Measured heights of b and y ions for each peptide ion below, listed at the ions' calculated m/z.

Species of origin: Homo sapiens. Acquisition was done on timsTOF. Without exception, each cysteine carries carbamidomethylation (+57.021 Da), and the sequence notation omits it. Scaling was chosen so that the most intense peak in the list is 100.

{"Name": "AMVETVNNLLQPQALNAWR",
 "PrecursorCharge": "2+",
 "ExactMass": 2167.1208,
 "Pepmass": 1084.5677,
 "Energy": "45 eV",
 "x": [431.196, 432.235, 532.244, 546.278, 631.312, 659.362, 730.399, 745.355, 858.458, 859.398, 955.511, 972.482, 1083.569, 1085.566, 1196.653, 1213.625, 1423.781, 1438.736, 1537.823, 1636.892],
 "height": [19, 38, 31, 43, 25, 31, 19, 12, 21, 31, 100, 38, 17, 45, 22, 37, 34, 22, 21, 30],
 "ion": ["b4", "y3", "b5", "y4", "b6", "y5", "y6", "b7", "y7", "b8", "y8", "b9", "y9", "b10", "y10", "b11", "y12", "b13", "y13", "y14"]}

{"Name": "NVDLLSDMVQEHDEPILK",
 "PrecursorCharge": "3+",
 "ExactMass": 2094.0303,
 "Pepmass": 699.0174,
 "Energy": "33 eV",
 "x": [214.119, 260.197, 329.146, 373.281, 442.230, 470.334, 554.785, 555.314, 599.376, 604.320, 642.346, 669.840, 714.403, 727.353, 757.373, 770.869, 827.411, 851.462, 861.886, 883.953, 888.413, 941.467, 980.505, 987.482, 991.001, 1108.563, 1207.632, 1338.672, 1453.699, 1540.731, 1653.815],
 "height": [11, 9, 16, 5, 28, 12, 18, 12, 13, 13, 7, 16, 26, 17, 5, 28, 45, 12, 10, 14, 6, 100, 7, 7, 5, 10, 2, 3, 3, 3, 7],
 "ion": ["b2", "y2", "b3", "y3", "b4", "y4", "y9^2", "b5", "y5", "y10^2", "b6", "y11^2", "y6", "y12^2", "b7", "y13^2", "y14^2", "y7", "b15^2", "y15^2", "b8", "y16^2", "y8", "b9", "y17^2", "y9", "y10", "y11", "y12", "y13", "y14"]}

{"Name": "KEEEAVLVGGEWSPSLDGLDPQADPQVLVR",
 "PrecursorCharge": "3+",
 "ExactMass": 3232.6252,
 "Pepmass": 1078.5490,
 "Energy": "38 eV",
 "x": [356.229, 387.187, 387.271, 478.258, 486.340, 561.817, 587.267, 619.330, 675.872, 686.336, 704.383, 707.846, 711.451, 756.372, 761.897, 799.420, 818.439, 826.478, 856.430, 897.515, 898.488, 910.481, 913.944, 942.455, 953.997, 955.509, 998.997, 1012.531, 1025.574, 1047.037, 1056.510, 1111.558, 1122.627, 1140.069, 1141.573, 1168.579, 1169.066, 1218.114, 1237.654, 1262.098, 1274.656, 1324.190, 1327.653, 1414.685, 1522.786, 1530.264],
 "height": [51, 17, 10, 31, 15, 100, 34, 62, 26, 25, 41, 57, 38, 20, 27, 22, 11, 28, 70, 19, 92, 45, 32, 30, 45, 34, 20, 15, 30, 24, 35, 24, 38, 34, 13, 55, 28, 43, 21, 33, 27, 15, 27, 10, 14, 29],
 "ion": ["y6^2", "b3", "y3", "b9^2", "y4", "y10^2", "b5", "y11^2", "y12^2", "b6", "y13^2", "b13^2", "y6", "b14^2", "y14^2", "b7", "y15^2", "y7", "b16^2", "y8", "b8", "y17^2", "b17^2", "b18^2", "y18^2", "b9", "b19^2", "b10", "y9", "y19^2", "b20^2", "y20^2", "y10", "y21^2", "b11", "y22^2", "b22^2", "y23^2", "y11", "b24^2", "y24^2", "y25^2", "b12", "b13", "y14", "b29^2"]}

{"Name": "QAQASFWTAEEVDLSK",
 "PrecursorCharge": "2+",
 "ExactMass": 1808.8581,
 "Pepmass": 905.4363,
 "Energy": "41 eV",
 "x": [347.229, 462.256, 486.231, 561.324, 633.299, 690.367, 819.378, 819.409, 890.447, 1177.573, 1324.642, 1463.644],
 "height": [68, 43, 43, 53, 86, 27, 97, 100, 45, 42, 79, 62],
 "ion": ["y3", "y4", "b5", "y5", "b6", "y6", "b7", "y7", "y8", "y10", "y11", "b13"]}